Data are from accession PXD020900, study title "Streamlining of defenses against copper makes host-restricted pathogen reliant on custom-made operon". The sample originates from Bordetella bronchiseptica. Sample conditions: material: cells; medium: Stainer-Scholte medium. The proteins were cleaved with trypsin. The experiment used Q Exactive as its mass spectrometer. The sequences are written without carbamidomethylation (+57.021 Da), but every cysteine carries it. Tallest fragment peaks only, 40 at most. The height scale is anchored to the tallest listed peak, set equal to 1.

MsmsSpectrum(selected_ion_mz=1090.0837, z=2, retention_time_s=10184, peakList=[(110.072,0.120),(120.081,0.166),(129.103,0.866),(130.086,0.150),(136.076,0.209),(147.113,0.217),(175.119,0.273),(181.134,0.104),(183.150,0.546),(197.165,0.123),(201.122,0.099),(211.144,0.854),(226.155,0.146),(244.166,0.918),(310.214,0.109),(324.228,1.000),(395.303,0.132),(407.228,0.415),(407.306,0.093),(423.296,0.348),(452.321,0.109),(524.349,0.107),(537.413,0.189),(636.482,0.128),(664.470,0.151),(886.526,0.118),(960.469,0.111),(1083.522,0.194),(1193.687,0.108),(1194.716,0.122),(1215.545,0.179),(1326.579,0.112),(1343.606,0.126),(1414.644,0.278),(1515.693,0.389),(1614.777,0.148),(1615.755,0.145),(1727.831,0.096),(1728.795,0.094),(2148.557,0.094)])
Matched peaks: 324.228 -> int LPI, 244.166 -> y2, 129.103 -> y1-H2O, 407.228 -> y3, 1515.693 -> y14, 423.296 -> int PIIV, 1414.644 -> y13, 147.113 -> y1, 136.076 -> immonium Y, 1215.545 -> y11, 664.470 -> b6, 130.086 -> y1-NH3, 1614.777 -> y15, 226.155 -> y2-H2O, 636.482 -> a6, 1343.606 -> y12, 1326.579 -> y12-NH3, 452.321 -> b4, 1193.687 -> b12, 1727.831 -> y16
Best match: KLPIIVTAQGGDYTSEVYPK
Estimated probability: 99%
Close rivals: nothing close
Formula: C100H159N23O31
Calculated monoisotopic mass: 2178.1572 Da
Mass error: -2.0 ppm
Explained intensity: 62%
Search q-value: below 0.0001
Species: Bordetella bronchiseptica
Measured neutral mass: 2178.153 Da